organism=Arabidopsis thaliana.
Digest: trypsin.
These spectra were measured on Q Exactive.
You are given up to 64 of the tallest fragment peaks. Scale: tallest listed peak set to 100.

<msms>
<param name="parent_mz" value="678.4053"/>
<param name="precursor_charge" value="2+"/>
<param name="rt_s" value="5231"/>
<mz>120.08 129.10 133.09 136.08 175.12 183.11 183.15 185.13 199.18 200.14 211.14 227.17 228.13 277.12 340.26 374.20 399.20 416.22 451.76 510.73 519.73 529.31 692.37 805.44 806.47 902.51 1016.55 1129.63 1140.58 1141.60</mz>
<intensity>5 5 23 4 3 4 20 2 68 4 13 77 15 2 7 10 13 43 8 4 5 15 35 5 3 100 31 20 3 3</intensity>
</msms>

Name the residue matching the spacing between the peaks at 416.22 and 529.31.
For a gap of 113.09, the match is leucine or isoleucine (L/I), with residue mass 113.08.

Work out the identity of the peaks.
175.12 → y1
416.22 → y4
529.31 → y5
692.37 → y6
902.51 → y8
451.76 → y8++
1016.55 → y9
1129.63 → y10
227.17 → b2
340.26 → b3
399.20 → y4-NH3
199.18 → a2
183.15 → internal PL-CO
200.14 → internal LN-CO
211.14 → internal PL
228.13 → internal LN
374.20 → internal PLY
136.08 → Y immonium

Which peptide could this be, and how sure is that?
* ILLNPLYLPGSR - firm

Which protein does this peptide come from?
(thale cress) hypothetical protein (AN1_LOCUS7097, A0A654ESB3), residues 126 to 137 (shared; other genes: 1).

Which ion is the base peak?
The peak at m/z 902.51 is y8: the last 8 residues (PLYLPGSR), charge 1+.

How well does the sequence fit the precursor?
The calculated m/z comes out at 678.4059, for an error of -0.9 ppm.

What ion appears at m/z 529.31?
The ion y5 gives the peak at m/z 529.31; it corresponds to the last 5 residues (LPGSR), charge 1+.